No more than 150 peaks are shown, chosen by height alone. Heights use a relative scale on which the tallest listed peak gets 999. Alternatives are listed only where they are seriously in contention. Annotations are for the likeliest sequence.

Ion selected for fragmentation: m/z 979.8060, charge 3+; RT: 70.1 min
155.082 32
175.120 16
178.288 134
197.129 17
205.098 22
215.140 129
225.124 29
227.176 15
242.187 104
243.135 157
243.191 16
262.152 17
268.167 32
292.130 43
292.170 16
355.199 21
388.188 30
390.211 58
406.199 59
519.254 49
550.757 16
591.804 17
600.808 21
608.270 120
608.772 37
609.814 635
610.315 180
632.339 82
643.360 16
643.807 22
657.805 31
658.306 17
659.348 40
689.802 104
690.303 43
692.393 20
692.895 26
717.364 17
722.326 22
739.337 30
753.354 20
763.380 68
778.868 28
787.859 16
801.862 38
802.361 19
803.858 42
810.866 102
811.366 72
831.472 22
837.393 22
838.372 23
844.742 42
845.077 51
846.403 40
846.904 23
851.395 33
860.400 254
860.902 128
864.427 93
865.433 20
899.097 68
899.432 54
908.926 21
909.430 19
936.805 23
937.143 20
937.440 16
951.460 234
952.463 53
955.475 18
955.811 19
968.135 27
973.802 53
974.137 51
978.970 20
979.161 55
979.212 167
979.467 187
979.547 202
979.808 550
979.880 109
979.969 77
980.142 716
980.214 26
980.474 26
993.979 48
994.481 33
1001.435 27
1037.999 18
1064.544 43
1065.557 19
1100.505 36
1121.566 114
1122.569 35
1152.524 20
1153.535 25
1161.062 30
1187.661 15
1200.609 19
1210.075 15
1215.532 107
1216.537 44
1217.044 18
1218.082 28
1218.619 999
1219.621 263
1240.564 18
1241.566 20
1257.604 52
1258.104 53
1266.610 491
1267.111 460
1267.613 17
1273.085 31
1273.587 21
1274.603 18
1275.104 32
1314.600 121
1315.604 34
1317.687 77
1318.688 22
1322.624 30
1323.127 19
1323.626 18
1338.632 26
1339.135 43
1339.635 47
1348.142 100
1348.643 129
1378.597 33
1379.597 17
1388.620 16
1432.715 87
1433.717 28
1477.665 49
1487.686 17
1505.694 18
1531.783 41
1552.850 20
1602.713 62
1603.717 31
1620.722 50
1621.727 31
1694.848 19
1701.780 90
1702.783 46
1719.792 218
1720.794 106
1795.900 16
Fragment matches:
y(1)+	175.120
y(2)+	262.152
y(4)+	390.211
y(5)+	519.254
y(6)+	632.339
y(7)+	763.380
y(8)+	864.427
y(9)+	951.460
y(10)+	1064.544
y(11)+	1121.566
y(12)+	1218.619
y(12)++	609.814
y(13)+	1317.687
y(13)++	659.348
y(14)+	1432.715
y(15)+	1531.783
y(16)+	1694.848
y(17)+	1795.900
y(22)++	1161.062
y(23)++	1218.082
y(24)++	1266.610
y(24)+++	844.742
y(25)++	1348.142
y(25)+++	899.097
b(2)+	243.135
b(3)+	406.199
b(13)+	1505.694
b(13)++	753.354
b(14)+	1620.722
b(14)++	810.866
b(15)+	1719.792
b(15)++	860.400
b(16)++	908.926
b(17)++	937.440
b(18)++	993.979
b(21)++	1153.535
b(22)++	1210.075
b(25)++	1338.632
y(12)-H2O+	1200.609
y(12)-H2O++	600.808
y(24)-H2O++	1257.604
b(2)-H2O+	225.124
b(3)-H2O+	388.188
b(12)-H2O+	1388.620
b(13)-H2O+	1487.686
b(14)-H2O+	1602.713
b(14)-H2O++	801.862
b(15)-H2O+	1701.780
b(15)-H2O++	851.395
a(2)+	215.140
parent-H2O+++	973.802
parent+++	979.808
internal PG	155.082
internal VP	197.129
internal PGL	268.167
internal PGLS	355.199
y(12)++ M+1	610.315
b(14)-H2O++ M+1	802.361
b(14)++ M+1	811.366
y(24)+++ M+1	845.077
b(15)++ M+1	860.902
y(8)+ M+1	865.433
y(25)+++ M+1	899.432
b(16)++ M+1	909.430
y(9)+ M+1	952.463
parent-H2O+++ M+1	974.137
parent+++ M+1	980.142
parent+++ M+2	980.474
b(18)++ M+1	994.481
y(11)+ M+1	1122.569
y(12)+ M+1	1219.621
y(24)-H2O++ M+1	1258.104
y(24)++ M+1	1267.111
y(24)++ M+2	1267.613
y(13)+ M+1	1318.688
b(25)++ M+1	1339.135
b(25)++ M+2	1339.635
y(25)++ M+1	1348.643
y(14)+ M+1	1433.717
b(14)-H2O+ M+1	1603.717
b(14)+ M+1	1621.727
b(15)-H2O+ M+1	1702.783
b(15)+ M+1	1720.794
Peptide: EIYPNGTETHTYVDVPGLSTMLEGASR [99%]
Calculated monoisotopic mass: 2936.3862 Da
Error: +3.4 ppm
Share of listed intensity explained: 75%
Cleavages seen: 20 of 26

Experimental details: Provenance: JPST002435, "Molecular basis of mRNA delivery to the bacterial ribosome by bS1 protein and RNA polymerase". The sample was obtained from Escherichia coli. Recorded for this sample: fraction: peptide SEC fraction 7. Enzymatic digestion was performed using trypsin. Mass spectrometer Orbitrap Fusion Lumos, fragmentation HCD.